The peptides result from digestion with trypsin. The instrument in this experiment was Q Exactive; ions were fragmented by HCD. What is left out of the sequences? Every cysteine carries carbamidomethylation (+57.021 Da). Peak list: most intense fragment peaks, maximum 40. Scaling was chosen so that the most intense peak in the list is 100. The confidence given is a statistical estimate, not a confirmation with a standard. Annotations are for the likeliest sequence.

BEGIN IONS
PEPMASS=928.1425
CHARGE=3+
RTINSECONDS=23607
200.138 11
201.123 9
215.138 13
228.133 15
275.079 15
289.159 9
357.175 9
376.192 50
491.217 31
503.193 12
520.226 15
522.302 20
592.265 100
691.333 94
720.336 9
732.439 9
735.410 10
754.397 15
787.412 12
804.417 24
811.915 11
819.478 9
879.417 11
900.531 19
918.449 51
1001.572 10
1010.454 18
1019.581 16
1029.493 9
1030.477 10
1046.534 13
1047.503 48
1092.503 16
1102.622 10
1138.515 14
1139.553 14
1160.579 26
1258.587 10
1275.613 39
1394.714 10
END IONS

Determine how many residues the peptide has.
25 residues in total.

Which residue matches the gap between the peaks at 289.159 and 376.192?
A residue mass of 87.032, that of serine (S), matches the observed gap of 87.033.

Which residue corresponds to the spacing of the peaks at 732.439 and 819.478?
Gap of 87.039 observed, consistent with residue mass 87.032 for serine (S).

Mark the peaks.
200.138 is NL-CO internal, 201.123 is LS internal, 215.138 is IT internal, 228.133 is NL internal, 275.079 is CN internal, 289.159 is y2, 357.175 is LEN internal, 376.192 is y3, 491.217 is y4, 503.193 is CNLD internal, 522.302 is b5, 592.265 is y5, 691.333 is y6, 732.439 is b7, 754.397 is b14^2+, 804.417 is y7, 811.915 is b15^2+, 819.478 is b8, 900.531 is b9-H2O, 918.449 is y8, 1001.572 is b10-H2O, 1019.581 is b10, 1029.493 is y9-H2O, 1030.477 is y9-NH3, 1046.534 is b19^2+, 1047.503 is y9, 1102.622 is b11-H2O, 1160.579 is y10, 1258.587 is y11-NH3, 1275.613 is y11, 1394.714 is b13

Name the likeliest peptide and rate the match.
VAITHPLSVTTCNLDLENLVTDSNR (0.99)

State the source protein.
Coatomer subunit gamma (TRIADDRAFT_55337, B3RUL7, Trichoplax adhaerens), residues 298 to 322.

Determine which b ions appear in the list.
b5, b7, b8, b10, b13, b14, b15 and b19.

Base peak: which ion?
The ion y5 gives the peak at m/z 592.265; it corresponds to the last 5 residues (TDSNR), charge 1+.

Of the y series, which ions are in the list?
y2, y3, y4, y5, y6, y7, y8, y9, y10 and y11.